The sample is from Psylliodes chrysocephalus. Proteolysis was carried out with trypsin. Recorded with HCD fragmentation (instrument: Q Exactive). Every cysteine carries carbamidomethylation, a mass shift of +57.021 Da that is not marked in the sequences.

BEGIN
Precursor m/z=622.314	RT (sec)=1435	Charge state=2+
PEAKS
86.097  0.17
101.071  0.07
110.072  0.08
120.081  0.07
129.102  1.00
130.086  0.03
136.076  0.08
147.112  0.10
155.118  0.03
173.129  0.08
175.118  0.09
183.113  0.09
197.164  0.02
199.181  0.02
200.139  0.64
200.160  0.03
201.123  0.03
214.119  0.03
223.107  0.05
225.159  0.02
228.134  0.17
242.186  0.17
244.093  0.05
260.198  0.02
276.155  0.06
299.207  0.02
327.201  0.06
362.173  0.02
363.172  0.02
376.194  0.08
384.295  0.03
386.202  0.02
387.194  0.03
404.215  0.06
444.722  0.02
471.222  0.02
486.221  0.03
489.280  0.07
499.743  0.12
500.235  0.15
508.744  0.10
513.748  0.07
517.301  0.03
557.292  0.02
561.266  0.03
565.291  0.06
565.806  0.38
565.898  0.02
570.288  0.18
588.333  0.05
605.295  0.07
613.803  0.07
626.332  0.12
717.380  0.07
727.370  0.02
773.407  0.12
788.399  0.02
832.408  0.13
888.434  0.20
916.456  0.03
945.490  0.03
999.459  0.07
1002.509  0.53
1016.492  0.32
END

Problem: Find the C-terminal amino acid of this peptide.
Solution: The residue is arginine (R).

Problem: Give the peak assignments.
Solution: 175.118 y1 +R | 376.194 y3 +NS | 489.280 y4 +I | 626.332 y5 +H | 773.407 y6 +F | 888.434 y7 +D | 444.722 y7^2 | 1016.492 y8 +Q | 508.744 y8^2 | 565.291 y9^2 +I | 228.134 b2 +NI | 471.222 b4 +QD | 999.459 y8-NH3 | 499.743 y8-H2O^2 | 500.235 y8-NH3^2 | 200.139 a2 | 613.803 precursor-NH3^2 | 244.093 QD internal | 86.097 immonium L/I | 101.071 immonium Q | 110.072 immonium H | 120.081 immonium F

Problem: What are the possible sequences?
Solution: NIQDFHINSR - firm